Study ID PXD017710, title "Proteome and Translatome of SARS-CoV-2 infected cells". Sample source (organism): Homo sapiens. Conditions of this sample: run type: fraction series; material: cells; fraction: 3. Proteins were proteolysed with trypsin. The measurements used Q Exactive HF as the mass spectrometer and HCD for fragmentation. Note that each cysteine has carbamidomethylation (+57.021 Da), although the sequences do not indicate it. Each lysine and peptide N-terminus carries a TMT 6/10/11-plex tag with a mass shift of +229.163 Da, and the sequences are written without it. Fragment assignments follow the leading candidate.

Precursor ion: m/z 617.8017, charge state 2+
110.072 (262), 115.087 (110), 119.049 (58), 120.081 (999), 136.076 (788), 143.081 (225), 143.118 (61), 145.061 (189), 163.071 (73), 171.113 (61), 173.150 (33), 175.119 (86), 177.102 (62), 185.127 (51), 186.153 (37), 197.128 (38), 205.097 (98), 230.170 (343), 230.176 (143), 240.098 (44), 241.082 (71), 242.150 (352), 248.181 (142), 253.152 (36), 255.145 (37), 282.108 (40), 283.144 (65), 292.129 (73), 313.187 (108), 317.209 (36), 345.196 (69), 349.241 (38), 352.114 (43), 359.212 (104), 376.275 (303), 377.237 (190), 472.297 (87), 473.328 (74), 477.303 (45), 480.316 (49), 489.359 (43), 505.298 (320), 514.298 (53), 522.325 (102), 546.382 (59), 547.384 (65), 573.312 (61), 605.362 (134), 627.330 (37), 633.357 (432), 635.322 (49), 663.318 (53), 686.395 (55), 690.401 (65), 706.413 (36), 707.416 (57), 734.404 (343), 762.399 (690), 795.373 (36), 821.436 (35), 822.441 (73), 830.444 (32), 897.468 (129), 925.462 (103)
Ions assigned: 163.07 y2 | 377.24 b1 | 505.30 b2 | 633.36 b3 | 762.40 b4 | 925.46 b5 | 145.06 y2-H2O | 292.13 y3-H2O | 349.24 a1 | 477.30 a2 | 605.36 a3 | 734.40 a4 | 897.47 a5 | 177.10 internal FG-CO | 205.10 internal FG | 120.08 imm. F | 136.08 imm. Y | 230.17 intact tag
Assignment: FQQEYFGS [good]
Mods: only the fixed ones | Molecular formula: C55[13C]4H80N11[15N]O17 | Matched intensity: 57% | Backbone bonds with an ion: 6 of 7 | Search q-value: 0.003 | Precursor neutral mass: 1233.589 Da | Residues the ladder does not order: G7-S8